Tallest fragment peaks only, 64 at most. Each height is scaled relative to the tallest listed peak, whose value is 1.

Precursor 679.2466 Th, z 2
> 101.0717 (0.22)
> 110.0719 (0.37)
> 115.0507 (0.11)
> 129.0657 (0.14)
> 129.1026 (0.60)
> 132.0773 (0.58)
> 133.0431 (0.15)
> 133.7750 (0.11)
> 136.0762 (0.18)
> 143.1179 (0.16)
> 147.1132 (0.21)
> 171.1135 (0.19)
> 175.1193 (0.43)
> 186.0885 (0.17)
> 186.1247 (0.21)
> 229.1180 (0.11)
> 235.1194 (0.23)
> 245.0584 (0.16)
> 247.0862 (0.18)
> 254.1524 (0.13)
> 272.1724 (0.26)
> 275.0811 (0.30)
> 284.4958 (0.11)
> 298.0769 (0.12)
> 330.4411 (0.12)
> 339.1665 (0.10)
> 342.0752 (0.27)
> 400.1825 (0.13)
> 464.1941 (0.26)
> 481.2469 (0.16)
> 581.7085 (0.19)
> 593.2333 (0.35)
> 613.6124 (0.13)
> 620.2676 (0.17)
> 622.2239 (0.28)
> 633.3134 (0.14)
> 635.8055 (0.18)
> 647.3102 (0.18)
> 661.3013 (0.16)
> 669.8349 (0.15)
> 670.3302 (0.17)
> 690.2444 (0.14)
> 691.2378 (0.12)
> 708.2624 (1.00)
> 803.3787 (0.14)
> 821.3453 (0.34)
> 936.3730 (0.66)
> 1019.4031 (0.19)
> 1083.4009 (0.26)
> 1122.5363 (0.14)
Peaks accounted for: y1 +R at 175.1193; y3 +C(+57.02)E at 464.1941; y4 +E at 593.2333; y5 +D at 708.2624; y6 +I at 821.3453; y7 +D at 936.3730; y8 +M(+15.99) at 1083.4009; y9^2+ +C(+57.02) at 622.2239; b2 +NC(+57.02) at 275.0811; y5-17 at 691.2378; a2 at 247.0862; immonium C(cam) at 133.0431
Leading candidate: NC(+57.02)M(+15.99)DIDEC(+57.02)ER (prob. 0.99)
PTMs: carbamidomethylation on C2, oxidation on M3 and carbamidomethylation on C8 | Molecular formula: C49H80N16O23S3 | Monoisotopic mass: 1356.4744 Da | Error: +3.1 ppm | From protein: Fibrillin-2 (FBN2, P35556)

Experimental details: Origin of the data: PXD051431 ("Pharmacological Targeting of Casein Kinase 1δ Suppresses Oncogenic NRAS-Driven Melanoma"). The specimen is from Homo sapiens. Experimental condition: strain: SK-MEL-103; material: cells; treatment: bait: empty vector (FLAG-S); extract: tandem affinity purification (anti-FLAG then S-protein). Cleavage enzyme: trypsin. MS/MS on Q Exactive, fragmentation by HCD.